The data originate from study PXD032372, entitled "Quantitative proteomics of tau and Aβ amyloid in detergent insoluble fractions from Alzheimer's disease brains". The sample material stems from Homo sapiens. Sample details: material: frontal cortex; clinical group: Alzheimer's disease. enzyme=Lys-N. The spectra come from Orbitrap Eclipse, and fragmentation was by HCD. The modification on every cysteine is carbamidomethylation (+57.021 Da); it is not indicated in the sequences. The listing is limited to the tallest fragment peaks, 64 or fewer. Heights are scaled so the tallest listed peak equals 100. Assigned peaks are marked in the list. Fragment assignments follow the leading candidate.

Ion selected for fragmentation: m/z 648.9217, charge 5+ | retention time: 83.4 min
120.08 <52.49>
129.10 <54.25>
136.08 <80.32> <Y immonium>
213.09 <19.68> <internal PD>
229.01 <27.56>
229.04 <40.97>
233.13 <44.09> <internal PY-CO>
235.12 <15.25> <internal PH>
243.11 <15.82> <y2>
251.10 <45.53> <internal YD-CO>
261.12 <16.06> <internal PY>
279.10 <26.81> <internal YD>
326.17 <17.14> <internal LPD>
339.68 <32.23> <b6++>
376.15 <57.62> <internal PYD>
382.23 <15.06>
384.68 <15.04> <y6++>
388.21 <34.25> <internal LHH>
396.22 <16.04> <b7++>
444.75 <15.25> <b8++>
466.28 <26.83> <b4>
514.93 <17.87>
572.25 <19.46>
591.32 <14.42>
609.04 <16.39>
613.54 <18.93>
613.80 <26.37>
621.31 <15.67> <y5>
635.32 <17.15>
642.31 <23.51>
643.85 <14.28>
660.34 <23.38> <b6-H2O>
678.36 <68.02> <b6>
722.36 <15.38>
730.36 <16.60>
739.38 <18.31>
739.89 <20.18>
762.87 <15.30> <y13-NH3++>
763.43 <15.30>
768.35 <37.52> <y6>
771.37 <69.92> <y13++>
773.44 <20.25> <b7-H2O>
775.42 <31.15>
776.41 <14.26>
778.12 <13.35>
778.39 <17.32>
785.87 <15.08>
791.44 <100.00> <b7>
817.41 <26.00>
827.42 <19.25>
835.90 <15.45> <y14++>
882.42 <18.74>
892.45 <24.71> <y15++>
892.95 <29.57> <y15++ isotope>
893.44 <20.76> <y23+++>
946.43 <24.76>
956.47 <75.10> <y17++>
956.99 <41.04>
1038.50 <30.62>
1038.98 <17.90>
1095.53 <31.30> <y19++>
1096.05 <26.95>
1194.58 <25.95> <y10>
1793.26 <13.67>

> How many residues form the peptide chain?
28 amino acid residues.

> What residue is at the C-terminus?
Serine, i.e. S.

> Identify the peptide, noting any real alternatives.
1. KHSLPDLPYDYGALEPHINAQIM(ox)QLHHS - 99%

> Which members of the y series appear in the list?
y2, y5, y6, y10, y13, y14, y15, y17, y19 and y23.

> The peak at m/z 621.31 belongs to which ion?
m/z 621.31 represents y5, namely the last 5 residues (QLHHS), charge 1+.